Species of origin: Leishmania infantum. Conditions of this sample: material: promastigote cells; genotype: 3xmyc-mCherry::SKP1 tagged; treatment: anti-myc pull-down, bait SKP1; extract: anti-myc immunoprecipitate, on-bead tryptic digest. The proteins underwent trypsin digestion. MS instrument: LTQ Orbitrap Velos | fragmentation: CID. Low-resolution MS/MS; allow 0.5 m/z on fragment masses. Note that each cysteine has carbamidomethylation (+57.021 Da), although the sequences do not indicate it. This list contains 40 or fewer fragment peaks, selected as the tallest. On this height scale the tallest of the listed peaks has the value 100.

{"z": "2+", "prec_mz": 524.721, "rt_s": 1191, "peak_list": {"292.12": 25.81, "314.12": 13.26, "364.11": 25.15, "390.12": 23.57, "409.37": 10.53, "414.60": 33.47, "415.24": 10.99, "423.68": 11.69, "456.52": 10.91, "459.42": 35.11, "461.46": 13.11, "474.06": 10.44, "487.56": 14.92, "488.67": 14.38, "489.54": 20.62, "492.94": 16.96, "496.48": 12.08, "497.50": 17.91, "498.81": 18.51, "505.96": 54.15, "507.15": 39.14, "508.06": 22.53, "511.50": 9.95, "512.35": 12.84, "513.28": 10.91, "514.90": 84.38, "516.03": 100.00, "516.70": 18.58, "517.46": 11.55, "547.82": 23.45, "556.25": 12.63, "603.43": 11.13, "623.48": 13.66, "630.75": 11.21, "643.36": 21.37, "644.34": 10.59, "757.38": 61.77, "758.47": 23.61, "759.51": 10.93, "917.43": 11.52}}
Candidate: MCNSFFSR
Confidence: 0.98
Matched intensity: 34%
Cleavages seen: 5 of 7
Source protein: Cullin-like_protein-like_protein (LINF_240029100, A0A6L0XQK8)
Position in protein: 291-298
Taxon: Leishmania infantum
Measured neutral mass: 1047.427 Da
Residues the ladder does not order: F6-R8
Matched peaks: 409.37 [y3], 556.25 [y4], 643.36 [y5], 757.38 [y6], 917.43 [y7], 459.42 [y7(2+)], 292.12 [b2], 516.03 [prec-H2O(2+)], 644.34 [y5 iso1], 758.47 [y6 iso1]